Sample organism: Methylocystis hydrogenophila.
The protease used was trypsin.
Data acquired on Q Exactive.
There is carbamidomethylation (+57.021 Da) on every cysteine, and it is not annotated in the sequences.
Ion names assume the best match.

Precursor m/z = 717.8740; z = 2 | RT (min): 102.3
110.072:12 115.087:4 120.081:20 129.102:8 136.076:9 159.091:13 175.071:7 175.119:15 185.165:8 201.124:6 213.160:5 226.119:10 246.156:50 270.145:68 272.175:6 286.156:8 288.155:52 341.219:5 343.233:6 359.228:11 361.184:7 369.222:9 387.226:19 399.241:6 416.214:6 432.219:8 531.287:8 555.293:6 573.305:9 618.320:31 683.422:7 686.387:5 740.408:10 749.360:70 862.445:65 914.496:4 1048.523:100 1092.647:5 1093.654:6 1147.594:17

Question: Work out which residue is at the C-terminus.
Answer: R, that is, arginine.

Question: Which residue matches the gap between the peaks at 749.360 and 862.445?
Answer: The spacing of 113.085 matches leucine or isoleucine (L/I), whose residue mass is 113.084.

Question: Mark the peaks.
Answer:
175.119: y1+ +R
246.156: y2+ +A
361.184: y3+ +D
432.219: y4+ +A
531.287: y5+ +V
618.320: y6+ +S
749.360: y7+ +M
862.445: y8+ +L
1048.523: y9+ +W
1147.594: y10+ +V
175.071: b2+ +SS
288.155: b3+ +L
387.226: b4+ +V
573.305: b5+ +W
686.387: b6+ +L
270.145: b3-H2O+
555.293: b5-H2O+
359.228: a4+
185.165: internal LV-CO
201.124: internal SL
213.160: internal LV
286.156: internal VW
399.241: internal LVW
159.091: imm W

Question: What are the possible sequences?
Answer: {"SSLVWLMSVADAR": "99%"}

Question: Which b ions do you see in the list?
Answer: b2, b3, b4, b5 and b6.

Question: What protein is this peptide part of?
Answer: 2-octaprenyl-6-methoxyphenyl hydroxylase (LMG27198_21060, A0A9W6LS97, Methylocystis echinoides), residues 231 to 243 (other genes whose proteins hold it: 2).